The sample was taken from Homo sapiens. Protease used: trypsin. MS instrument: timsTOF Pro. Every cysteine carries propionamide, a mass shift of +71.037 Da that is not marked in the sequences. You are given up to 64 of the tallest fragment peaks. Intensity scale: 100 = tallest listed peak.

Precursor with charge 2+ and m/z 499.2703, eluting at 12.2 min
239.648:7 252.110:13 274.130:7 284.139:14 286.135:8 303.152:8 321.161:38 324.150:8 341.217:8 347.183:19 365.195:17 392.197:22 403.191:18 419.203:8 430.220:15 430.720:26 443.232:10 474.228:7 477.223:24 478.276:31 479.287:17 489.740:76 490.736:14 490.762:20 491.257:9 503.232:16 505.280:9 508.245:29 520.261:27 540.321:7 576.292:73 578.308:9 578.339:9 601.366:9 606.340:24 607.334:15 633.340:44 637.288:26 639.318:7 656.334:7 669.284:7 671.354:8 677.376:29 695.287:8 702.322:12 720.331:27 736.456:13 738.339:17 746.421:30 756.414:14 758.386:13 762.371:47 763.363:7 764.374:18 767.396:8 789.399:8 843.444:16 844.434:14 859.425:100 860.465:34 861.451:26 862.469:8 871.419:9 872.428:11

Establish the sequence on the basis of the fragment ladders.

With a charge of 2+, the precursor at m/z 499.2703 amounts to 996.526 Da as a neutral molecule.

y-ion ladder, read starting at the C-terminus, from H2O plus a proton (19.018):
y2 321.161: +302.143 = maybe C(+71.04) + K; order not shown
y3 392.197: +71.036 = A
y4 520.261: +128.064 = Q
y5 633.340: +113.079 = L/I
y6 746.421: +113.081 = L/I
y7 860.465: +114.044 = N
Remainder from the last y ion to MH+: 137.07 = H

We read the b series from the N-terminus, starting from a proton (1.007):
b2 252.110: +251.103 = maybe H + N; order not shown
b3 365.195: +113.085 = L/I
b4 478.276: +113.081 = L/I
b5 606.340: +128.064 = Q
b6 677.376: +71.036 = A
Beyond the last b ion, up to the whole peptide (MH+, less water): 302.15 = maybe C(+71.04) + K; order not shown

Partial sequence: HNLLQA<gap 302.143>. Read L as L or I.

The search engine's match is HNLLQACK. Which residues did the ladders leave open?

302.143: C[+71.0371]K, 302.141 by calculation
Peptide mass: 996.517 Da (calculated).

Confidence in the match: firm
Matched peaks:
  321.161 y2
  392.197 y3
  520.261 y4
  633.340 y5
  746.421 y6
  860.465 y7
  252.110 b2
  365.195 b3
  478.276 b4
  606.340 b5
  677.376 b6
  303.152 y2-H2O
  503.232 y4-NH3
  843.444 y7-NH3
  347.183 b3-H2O
  578.339 a5
  490.762 p-NH3++
  341.217 int(NLL)
Probably co-isolated: HPWVCQR, 2+, precursor 498.75. Ions: y3 477.223, y4 576.292, y5 762.371, y6 859.425